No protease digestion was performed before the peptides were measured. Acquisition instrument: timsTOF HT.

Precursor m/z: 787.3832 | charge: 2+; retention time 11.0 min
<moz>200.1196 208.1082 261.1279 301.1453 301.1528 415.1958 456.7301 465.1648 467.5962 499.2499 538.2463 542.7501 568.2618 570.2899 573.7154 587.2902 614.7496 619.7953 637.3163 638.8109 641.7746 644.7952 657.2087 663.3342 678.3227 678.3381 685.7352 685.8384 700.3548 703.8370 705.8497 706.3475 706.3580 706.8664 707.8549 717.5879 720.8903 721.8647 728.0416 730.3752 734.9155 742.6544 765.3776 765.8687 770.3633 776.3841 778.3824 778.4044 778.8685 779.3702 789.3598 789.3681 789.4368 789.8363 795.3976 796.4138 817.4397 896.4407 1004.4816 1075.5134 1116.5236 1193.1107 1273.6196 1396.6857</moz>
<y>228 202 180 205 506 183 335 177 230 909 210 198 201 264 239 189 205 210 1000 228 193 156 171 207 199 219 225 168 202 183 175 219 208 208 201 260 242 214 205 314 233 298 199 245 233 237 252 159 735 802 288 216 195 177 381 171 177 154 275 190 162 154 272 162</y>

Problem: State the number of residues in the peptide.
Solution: Residue count: 15.

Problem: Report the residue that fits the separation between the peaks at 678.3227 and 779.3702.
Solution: The two peaks differ by 101.0475; this matches threonine (T), residue mass 101.0477.

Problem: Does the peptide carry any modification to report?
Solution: No, none.

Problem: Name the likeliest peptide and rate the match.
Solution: YPSSSRTPQAPTPAN - very high, 99%

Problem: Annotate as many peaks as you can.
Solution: 261.1279 = b2, 301.1528 = y3, 499.2499 = y5, 570.2899 = y6, 637.3163 = b12^2, 678.3227 = b6, 685.8384 = b13^2, 705.8497 = y14^2, 706.3475 = y14^2 iso1, 706.3580 = y14^2 iso1, 778.3824 = p-H2O^2, 778.8685 = p-NH3^2, 779.3702 = b7, 795.3976 = y8, 896.4407 = y9, 1004.4816 = b9, 1075.5134 = b10, 1273.6196 = b12

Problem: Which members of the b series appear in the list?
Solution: b2, b6, b7, b9, b10, b12 and b13.

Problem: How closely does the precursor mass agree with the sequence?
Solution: Expected m/z 787.3839; deviation -0.9 ppm.